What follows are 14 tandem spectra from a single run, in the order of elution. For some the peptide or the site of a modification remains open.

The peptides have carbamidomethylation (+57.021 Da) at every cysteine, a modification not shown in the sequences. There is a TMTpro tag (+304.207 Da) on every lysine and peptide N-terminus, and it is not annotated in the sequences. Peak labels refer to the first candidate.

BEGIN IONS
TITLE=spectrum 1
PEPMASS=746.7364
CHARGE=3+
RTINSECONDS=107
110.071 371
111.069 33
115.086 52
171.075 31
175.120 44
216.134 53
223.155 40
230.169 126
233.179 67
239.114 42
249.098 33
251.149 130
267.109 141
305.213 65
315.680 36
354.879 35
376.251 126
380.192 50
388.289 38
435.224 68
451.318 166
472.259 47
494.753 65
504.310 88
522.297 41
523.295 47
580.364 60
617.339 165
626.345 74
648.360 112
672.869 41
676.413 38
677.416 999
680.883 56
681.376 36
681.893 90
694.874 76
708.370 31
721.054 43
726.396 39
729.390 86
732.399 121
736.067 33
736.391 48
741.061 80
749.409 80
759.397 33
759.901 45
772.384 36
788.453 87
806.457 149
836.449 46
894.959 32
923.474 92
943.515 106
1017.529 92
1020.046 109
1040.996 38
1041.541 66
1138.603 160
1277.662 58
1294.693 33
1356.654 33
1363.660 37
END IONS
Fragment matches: 451.32 [y1], 580.36 [y2], 677.42 [y3], 806.46 [y4], 943.52 [y5], 472.26 [y5++], 376.25 [b1], 504.31 [b2], 648.36 [b4], 749.41 [b5], 836.45 [b6], 923.47 [b7], 788.45 [y4-H2O], 223.16 [int(LH-CO)], 239.11 [int(HE-CO)], 249.10 [int(HE-H2O)], 251.15 [int(LH)], 267.11 [int(HE)], 380.19 [int(LHE)], 110.07 [imm H], 305.21 [cleaved tag]
Proposed sequence: AQGSTSSTRLHEPEK isolated at M+2 (confidence 0.90)
Monoisotopic mass: 2235.2105 Da
Protein's organism: Homo sapiens
Residues whose order the peaks leave open: G3-S4, T8-L10

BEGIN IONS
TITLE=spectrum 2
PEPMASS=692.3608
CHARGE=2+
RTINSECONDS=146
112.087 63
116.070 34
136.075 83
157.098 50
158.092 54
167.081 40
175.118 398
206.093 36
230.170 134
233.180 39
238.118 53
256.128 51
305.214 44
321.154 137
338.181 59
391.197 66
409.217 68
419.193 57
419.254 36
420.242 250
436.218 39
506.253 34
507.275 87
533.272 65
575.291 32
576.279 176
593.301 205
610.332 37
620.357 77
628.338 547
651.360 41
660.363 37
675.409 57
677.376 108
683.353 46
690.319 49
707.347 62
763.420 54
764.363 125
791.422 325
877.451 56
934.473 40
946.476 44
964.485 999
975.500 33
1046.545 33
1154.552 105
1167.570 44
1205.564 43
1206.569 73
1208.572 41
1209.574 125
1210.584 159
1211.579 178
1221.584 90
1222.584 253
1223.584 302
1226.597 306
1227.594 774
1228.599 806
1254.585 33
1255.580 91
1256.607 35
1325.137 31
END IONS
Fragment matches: 175.12 [y1], 338.18 [y2], 409.22 [y3], 593.30 [y5], 707.35 [y6], 764.36 [y7], 877.45 [y8], 964.49 [y9], 420.24 [b1], 507.28 [b2], 620.36 [b3], 677.38 [b4], 791.42 [b5], 975.50 [b7], 1046.55 [b8], 158.09 [y1-NH3], 321.15 [y2-NH3], 575.29 [y5-H2O], 576.28 [y5-NH3], 690.32 [y6-NH3], 946.48 [y9-H2O], 763.42 [a5], 683.35 [p-H2O++], 238.12 [int(PSA-H2O)], 256.13 [int(PSA)], 419.19 [int(PSAY)], 112.09 [imm R-NH3], 136.08 [imm Y], 305.21 [cleaved tag]
Proposed sequence: DSLGNPSAYR (confidence 0.99)
Monoisotopic mass: 1382.7115 Da
Protein's organism: Homo sapiens
Termini: one end was not made by the enzyme
Residues whose order the peaks leave open: P6-S7

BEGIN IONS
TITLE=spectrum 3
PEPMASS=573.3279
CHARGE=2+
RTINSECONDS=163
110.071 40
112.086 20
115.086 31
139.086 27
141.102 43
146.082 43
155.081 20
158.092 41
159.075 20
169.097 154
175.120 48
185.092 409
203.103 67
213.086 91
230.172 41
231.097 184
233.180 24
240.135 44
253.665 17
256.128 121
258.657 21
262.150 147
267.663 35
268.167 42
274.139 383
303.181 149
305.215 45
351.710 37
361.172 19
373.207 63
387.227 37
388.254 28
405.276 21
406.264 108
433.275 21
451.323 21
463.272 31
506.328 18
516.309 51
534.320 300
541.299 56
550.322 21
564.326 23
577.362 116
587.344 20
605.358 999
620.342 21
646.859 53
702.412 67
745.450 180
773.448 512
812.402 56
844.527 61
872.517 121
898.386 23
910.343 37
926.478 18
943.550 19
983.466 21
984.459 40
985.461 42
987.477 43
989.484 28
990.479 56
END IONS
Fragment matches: 203.10 [y2], 274.14 [y3], 373.21 [y4], 541.30 [y6], 406.26 [b1], 534.32 [b2], 605.36 [b3], 702.41 [b4], 773.45 [b5], 872.52 [b6], 943.55 [b7], 185.09 [y2-H2O], 256.13 [y3-H2O], 516.31 [b2-H2O], 587.34 [b3-H2O], 506.33 [a2], 577.36 [a3], 745.45 [a5], 844.53 [a6], 564.33 [p-H2O++], 141.10 [int(AP-CO)], 155.08 [int(AT[-18.0106])], 169.10 [int(AP)], 240.14 [int(APA)], 268.17 [int(PAV)], 305.22 [cleaved tag]
Proposed sequence: TQAPAVAT[-18.0106]T (confidence 0.45) / TQAPAVATT[-18.0106] (confidence 0.45)
The site of the modification is ambiguous.
Protein's organism: Homo sapiens

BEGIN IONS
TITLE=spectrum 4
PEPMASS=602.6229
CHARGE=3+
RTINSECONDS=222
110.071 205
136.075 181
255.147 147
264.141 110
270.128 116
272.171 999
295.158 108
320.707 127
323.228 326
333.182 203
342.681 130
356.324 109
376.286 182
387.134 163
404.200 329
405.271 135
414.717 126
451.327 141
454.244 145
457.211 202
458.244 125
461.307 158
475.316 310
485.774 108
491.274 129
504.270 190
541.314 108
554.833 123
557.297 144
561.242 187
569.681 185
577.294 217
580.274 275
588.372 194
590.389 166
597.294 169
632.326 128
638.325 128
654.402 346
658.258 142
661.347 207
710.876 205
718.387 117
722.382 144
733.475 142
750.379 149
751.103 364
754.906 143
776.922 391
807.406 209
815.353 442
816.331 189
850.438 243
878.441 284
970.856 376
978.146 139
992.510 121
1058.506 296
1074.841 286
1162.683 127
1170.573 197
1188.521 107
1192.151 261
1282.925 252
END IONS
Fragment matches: 272.17 [y2], 561.24 [y4], 815.35 [y7], 580.27 [b2], 750.38 [b4], 807.41 [b5], 878.44 [b6], 255.15 [y2-NH3], 722.38 [a4], 850.44 [a6], 387.13 [int(CEP)]
Proposed sequence: CDIGGALGQS[-18.0106]CEPR (confidence 0.80) / CDIGGALGQSCE[-18.0106]PR (confidence 0.10)
The site of the modification is ambiguous.
Protein's organism: Homo sapiens

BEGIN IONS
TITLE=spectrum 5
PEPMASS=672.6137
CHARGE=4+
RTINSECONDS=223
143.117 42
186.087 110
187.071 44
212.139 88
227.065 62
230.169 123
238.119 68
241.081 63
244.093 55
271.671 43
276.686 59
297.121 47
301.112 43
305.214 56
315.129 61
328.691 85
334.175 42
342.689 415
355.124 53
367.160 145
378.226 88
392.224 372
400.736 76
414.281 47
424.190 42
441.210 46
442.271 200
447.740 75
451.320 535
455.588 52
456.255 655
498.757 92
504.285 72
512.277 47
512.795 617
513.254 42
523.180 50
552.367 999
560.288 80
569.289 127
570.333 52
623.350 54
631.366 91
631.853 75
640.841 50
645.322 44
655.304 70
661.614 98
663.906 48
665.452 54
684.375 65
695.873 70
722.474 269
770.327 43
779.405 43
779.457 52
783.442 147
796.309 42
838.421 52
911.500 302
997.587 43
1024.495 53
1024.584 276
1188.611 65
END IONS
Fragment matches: 451.32 [y1], 552.37 [y2], 276.69 [y2++], 665.45 [y3], 722.47 [y4], 640.84 [y9++], 442.27 [b1], 570.33 [b2], 684.38 [b3], 342.69 [b3++], 783.44 [b4], 392.22 [b4++], 911.50 [b5], 456.26 [b5++], 1024.58 [b6], 512.80 [b6++], 334.18 [b3-NH3++], 447.74 [b5-NH3++], 504.29 [b6-NH3++], 414.28 [a1], 186.09 [int(QG)], 187.07 [int(EG)], 244.09 [int(DQ)], 301.11 [int(DQG)], 305.21 [cleaved tag]
Proposed sequence: HQNVQLPREGQ[+0.9840]EDQGLTK isolated at M+1 (confidence 0.45) / HQNVQLPREGQEDQ[+0.9840]GLTK isolated at M+1 (confidence 0.45)
Protein's organism: Homo sapiens

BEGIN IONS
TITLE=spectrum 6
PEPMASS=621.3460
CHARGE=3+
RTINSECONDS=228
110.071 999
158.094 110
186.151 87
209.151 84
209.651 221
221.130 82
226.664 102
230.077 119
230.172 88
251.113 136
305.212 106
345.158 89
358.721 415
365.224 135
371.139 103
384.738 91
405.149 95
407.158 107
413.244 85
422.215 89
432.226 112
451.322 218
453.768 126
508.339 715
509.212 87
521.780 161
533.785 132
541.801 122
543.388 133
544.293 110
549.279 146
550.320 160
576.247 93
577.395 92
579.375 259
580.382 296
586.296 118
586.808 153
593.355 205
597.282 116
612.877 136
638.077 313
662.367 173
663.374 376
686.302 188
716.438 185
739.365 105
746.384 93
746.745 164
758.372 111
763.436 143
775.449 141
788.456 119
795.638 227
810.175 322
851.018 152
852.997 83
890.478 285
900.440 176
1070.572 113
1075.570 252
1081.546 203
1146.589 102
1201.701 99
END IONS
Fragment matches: 451.32 [y1], 508.34 [y2], 579.38 [y3], 716.44 [y4], 358.72 [y4++], 544.29 [y8++], 549.28 [b2], 662.37 [b3], 775.45 [b4], 890.48 [b5], 1075.57 [b7], 1146.59 [b8], 110.07 [imm H], 305.21 [cleaved tag]
Proposed sequence: EDLLN[+0.9840]NAAHAGK (confidence 0.90) / EDLLNN[+0.9840]AAHAGK (confidence 0.05)
The site of the modification is ambiguous.
Monoisotopic mass: 1861.0191 Da
Protein's organism: Homo sapiens
Residues whose order the peaks leave open: E1-D2, N6-A7

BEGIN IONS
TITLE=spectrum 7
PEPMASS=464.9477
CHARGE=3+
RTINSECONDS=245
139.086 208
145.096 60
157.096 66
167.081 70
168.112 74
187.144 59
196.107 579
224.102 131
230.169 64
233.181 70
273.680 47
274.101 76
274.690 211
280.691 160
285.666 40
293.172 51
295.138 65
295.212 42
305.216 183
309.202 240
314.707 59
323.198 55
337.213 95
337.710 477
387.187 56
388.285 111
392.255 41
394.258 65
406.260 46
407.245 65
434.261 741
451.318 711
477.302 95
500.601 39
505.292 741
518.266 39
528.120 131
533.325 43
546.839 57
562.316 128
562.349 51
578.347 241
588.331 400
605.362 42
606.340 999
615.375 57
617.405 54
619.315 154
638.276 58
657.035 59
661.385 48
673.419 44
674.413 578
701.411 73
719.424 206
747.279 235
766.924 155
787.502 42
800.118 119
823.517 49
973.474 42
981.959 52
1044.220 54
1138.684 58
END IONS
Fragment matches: 451.32 [y1], 274.69 [y2++], 617.41 [y3], 309.20 [y3++], 674.41 [y4], 337.71 [y4++], 787.50 [y5], 394.26 [y5++], 434.26 [b1], 505.29 [b2], 606.34 [b3], 719.42 [b4], 588.33 [b3-H2O], 701.41 [b4-H2O], 406.26 [a1], 477.30 [a2], 578.35 [a3], 139.09 [int(S[-18.0106]P-CO)], 167.08 [int(S[-18.0106]P)], 224.10 [int(GS[-18.0106]P)], 305.22 [cleaved tag]
Proposed sequence: EATLGS[-18.0106]PK (confidence 0.90)
Monoisotopic mass: 1391.8270 Da
Protein's organism: Homo sapiens
Residues whose order the peaks leave open: none

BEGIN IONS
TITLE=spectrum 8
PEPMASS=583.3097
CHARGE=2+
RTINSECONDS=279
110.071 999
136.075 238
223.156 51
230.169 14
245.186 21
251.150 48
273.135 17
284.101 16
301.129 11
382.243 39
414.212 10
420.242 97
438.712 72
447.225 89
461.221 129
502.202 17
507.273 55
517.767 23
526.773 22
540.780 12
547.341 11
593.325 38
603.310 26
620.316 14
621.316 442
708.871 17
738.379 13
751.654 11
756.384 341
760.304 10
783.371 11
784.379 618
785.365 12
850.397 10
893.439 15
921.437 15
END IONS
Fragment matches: 245.19 [y2], 382.24 [y3], 420.24 [b1], 507.27 [b2], 621.32 [b3], 784.38 [b4], 921.44 [b5], 461.22 [b5++], 517.77 [b6++], 603.31 [b3-H2O], 593.33 [a3], 756.38 [a4], 893.44 [a5], 223.16 [int(HL-CO)], 251.15 [int(HL)], 273.14 [int(YH-CO)], 301.13 [int(YH)], 414.21 [int(YHL)], 502.20 [int(SNYH)], 110.07 [imm H], 136.08 [imm Y]
Proposed sequence: DSNYHLL (confidence 0.98)
Monoisotopic mass: 1164.6100 Da
Termini: one end was not made by the enzyme
Residues whose order the peaks leave open: none

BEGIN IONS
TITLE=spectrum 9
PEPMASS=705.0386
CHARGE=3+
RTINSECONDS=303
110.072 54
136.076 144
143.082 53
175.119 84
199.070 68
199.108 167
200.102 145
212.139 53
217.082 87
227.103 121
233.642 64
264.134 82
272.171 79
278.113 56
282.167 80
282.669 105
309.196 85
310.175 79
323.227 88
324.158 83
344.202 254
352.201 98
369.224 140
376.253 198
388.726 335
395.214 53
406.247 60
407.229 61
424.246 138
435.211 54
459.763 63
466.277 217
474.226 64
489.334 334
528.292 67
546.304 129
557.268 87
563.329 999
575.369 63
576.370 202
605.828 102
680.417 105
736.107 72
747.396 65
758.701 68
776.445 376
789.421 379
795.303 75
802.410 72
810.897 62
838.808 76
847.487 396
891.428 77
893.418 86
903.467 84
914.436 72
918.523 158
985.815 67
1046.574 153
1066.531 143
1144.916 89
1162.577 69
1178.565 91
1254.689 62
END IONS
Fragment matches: 175.12 [y1], 272.17 [y2], 369.22 [y3], 466.28 [y4], 233.64 [y4++], 376.25 [b1], 903.47 [b6], 352.20 [y3-NH3], 776.45 [y7-H2O], 388.73 [y7-H2O++]
Proposed sequence: ARGGCPGGEATLSQPPPR isolated at M+1 (confidence 0.30)

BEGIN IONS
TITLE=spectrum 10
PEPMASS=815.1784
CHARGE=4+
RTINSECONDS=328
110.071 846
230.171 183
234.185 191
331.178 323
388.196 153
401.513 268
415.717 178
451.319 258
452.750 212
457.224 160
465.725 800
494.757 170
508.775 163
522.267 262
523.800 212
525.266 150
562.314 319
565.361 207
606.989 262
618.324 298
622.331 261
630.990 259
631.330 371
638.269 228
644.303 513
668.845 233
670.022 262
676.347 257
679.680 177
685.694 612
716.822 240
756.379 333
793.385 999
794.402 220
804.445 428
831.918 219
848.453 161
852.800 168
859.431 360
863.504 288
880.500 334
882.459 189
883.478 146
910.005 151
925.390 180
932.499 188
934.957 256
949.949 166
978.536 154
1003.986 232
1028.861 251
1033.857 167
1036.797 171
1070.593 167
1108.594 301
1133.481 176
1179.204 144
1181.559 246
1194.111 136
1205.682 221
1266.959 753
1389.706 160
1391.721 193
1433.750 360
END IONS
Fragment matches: 451.32 [y1], 565.36 [y2], 880.50 [y5], 793.39 [b4], 465.73 [b5++], 522.27 [b6++], 644.30 [b8++], 630.99 [b11+++], 110.07 [imm H], 631.33 [b11+++ isotope]
Proposed sequence: EETEHLEN[+0.9840]GNKYPNLESVNK (confidence 0.45) / EETEHLENGNKYPN[+0.9840]LESVNK (confidence 0.15)
The site of the modification is ambiguous.

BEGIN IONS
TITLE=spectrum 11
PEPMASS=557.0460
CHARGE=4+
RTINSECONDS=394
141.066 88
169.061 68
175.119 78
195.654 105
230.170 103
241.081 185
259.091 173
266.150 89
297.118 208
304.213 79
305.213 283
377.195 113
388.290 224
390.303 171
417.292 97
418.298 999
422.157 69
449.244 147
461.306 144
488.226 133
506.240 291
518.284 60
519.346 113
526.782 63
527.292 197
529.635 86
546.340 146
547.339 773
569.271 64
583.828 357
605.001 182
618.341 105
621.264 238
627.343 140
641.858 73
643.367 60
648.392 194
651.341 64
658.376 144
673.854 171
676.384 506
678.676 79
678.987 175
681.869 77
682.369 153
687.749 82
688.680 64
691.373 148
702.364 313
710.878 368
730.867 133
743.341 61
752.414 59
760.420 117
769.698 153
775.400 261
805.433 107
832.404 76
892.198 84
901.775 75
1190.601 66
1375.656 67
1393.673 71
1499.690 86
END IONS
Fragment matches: -
Proposed sequence: unassigned

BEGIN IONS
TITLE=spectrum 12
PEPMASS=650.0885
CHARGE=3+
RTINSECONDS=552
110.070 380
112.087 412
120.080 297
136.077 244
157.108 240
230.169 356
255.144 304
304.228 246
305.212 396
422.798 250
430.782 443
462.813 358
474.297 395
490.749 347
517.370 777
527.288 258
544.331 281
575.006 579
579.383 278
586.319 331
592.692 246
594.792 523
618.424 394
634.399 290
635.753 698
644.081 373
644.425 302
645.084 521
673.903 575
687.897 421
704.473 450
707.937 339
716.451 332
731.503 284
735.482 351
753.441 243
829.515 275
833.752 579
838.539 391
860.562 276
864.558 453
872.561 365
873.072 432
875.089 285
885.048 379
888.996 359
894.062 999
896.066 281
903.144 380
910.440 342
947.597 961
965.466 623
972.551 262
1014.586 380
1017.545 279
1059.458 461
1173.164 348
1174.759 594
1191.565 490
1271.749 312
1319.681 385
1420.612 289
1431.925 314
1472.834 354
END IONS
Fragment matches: 704.47 [y3], 860.56 [y5], 430.78 [y5++], 947.60 [y6], 474.30 [y6++], 517.37 [b2], 618.42 [b3], 731.50 [b4], 157.11 [y1-H2O], 255.14 [y2-NH3], 644.08 [p-NH3+++], 112.09 [imm R-NH3], 305.21 [cleaved tag]
Proposed sequence: LVTIIRSGVKPR isolated at M+1 (confidence 0.90)
Monoisotopic mass: 1946.2650 Da
Residues whose order the peaks leave open: L1-V2, I5-R6, G8-V9, K10-R12

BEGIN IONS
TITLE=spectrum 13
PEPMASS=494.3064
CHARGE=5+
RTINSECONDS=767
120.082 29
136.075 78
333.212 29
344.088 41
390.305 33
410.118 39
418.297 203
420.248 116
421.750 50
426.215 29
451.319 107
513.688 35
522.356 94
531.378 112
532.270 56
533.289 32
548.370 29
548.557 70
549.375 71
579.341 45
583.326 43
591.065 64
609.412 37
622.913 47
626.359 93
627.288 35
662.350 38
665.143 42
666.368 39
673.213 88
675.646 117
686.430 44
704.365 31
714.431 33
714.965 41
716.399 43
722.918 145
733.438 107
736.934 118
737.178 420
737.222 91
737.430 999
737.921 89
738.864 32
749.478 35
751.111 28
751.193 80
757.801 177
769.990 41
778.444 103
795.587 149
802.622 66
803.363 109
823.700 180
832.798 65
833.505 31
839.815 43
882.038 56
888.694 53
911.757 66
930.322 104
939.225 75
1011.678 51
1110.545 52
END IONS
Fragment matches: 451.32 [y1], 522.36 [y2], 420.25 [y5++], 418.30 [b1], 531.38 [b2], 714.97 [b11++], 769.99 [b12-H2O++], 390.31 [a1], 136.08 [imm Y]
Proposed sequence: LLPPGIHIVIAQAPGYAK isolated at M+1 (confidence 0.75)

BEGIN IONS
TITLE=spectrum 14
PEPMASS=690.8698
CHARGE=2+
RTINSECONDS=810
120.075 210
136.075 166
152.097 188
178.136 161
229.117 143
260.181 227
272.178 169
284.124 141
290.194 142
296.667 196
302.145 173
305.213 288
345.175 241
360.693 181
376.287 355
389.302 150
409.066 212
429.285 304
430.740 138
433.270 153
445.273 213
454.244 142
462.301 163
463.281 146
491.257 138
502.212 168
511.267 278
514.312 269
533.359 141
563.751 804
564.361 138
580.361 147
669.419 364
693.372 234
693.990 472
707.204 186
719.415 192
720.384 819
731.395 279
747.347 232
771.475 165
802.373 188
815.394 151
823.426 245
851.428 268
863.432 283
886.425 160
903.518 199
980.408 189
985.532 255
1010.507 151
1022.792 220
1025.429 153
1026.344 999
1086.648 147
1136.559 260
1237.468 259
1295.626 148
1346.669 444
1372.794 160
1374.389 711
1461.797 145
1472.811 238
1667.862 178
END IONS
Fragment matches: 463.28 [b2], 720.38 [b4], 851.43 [b5], 1136.56 [b8], 445.27 [b2-H2O], 823.43 [a5], 305.21 [cleaved tag]
Proposed sequence: SAEQMIGDII (confidence 0.55)

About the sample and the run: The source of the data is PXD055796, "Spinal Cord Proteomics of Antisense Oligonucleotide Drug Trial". Sample from Homo sapiens. Conditions of this sample: run type: fraction series; material: spinal cord tissue; extract: high-pH reversed-phase peptide fraction; fraction: 58. Cleavage enzyme: trypsin. Acquisition details: instrument Orbitrap Astral, fragmentation HCD.